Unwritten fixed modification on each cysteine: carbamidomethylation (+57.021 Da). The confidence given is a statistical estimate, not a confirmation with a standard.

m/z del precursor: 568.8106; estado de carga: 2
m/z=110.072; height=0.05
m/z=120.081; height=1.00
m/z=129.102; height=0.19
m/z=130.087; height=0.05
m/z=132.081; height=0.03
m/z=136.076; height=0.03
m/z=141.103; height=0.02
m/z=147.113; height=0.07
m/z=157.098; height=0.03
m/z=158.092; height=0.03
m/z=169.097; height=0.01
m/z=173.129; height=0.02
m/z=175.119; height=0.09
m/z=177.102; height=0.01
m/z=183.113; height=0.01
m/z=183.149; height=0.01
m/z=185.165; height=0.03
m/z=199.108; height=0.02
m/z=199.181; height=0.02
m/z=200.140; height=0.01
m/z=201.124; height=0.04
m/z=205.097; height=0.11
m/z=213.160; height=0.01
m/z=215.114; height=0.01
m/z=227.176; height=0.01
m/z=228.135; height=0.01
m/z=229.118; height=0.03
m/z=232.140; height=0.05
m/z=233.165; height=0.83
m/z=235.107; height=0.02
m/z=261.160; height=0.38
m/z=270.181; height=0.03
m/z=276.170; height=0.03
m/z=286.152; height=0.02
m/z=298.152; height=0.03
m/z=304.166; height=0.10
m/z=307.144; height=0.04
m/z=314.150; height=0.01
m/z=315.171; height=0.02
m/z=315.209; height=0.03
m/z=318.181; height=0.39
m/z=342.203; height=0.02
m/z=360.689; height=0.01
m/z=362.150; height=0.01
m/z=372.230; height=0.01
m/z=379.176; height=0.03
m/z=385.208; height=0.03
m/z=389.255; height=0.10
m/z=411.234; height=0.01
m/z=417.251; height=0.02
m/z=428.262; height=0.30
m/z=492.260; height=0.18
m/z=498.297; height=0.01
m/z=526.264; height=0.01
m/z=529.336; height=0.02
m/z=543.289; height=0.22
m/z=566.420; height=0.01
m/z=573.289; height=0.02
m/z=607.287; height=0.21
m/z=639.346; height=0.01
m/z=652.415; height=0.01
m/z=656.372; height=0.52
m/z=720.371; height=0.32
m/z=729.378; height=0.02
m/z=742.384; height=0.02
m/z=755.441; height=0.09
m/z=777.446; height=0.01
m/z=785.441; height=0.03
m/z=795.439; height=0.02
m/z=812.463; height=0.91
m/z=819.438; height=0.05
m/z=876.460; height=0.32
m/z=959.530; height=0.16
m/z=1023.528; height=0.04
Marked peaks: [(120.081, "immonium F"), (812.463, "y8-CH4SO"), (233.165, "a2"), (656.372, "y6-CH4SO"), (318.181, "b3"), (261.160, "b2"), (720.371, "y6"), (876.460, "y8"), (428.262, "y4-CH4SO"), (543.289, "y5-CH4SO"), (607.287, "y5"), (129.102, "internal-GV-CO"), (492.260, "y4"), (959.530, "y9-CH4SO"), (205.097, "internal-FG"), (389.255, "a4"), (304.166, "internal-FGV"), (175.119, "y1"), (755.441, "y7-CH4SO"), (232.140, "y2"), (819.438, "y7"), (1023.528, "y9"), (201.124, "internal-LD-CO"), (379.176, "y3"), (157.098, "internal-GV"), (158.092, "y1-NH3"), (229.118, "internal-LD"), (270.181, "internal-GVL"), (385.208, "internal-GVLD"), (185.165, "internal-VL-CO"), (417.251, "b4"), (342.203, "internal-LDL"), (177.102, "internal-FG-CO"), (362.150, "y3-NH3"), (215.114, "y2-NH3"), (360.689, "y6²⁺"), (213.160, "internal-VL")]
Possible identities:
1) LFGVLDLM[Oxidation]GR (99%)
PTMs: oxidation on M8
Theoretical neutral mass: 1135.6060 Da
Precursor mass error: +0.6 ppm
From protein: Integrator complex subunit 10 (LOC118273298, A0A9R0DAD1)
Protein positions: 214-223
Organism: Spodoptera frugiperda
Order not shown by the fragments: none

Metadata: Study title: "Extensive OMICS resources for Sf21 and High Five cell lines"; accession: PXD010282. Species in the dataset: Spodoptera frugiperda and Trichoplusia ni. Conditions of this sample: strain: Sf21; material: cells; extract: tryptic peptides, high pH reversed-phase prefractionated; method: MaxQuant Andromeda peak list, HCD FTMS. Digestion was done with trypsin. Fragments with a clear isotope pattern were recalculated as singly charged ions.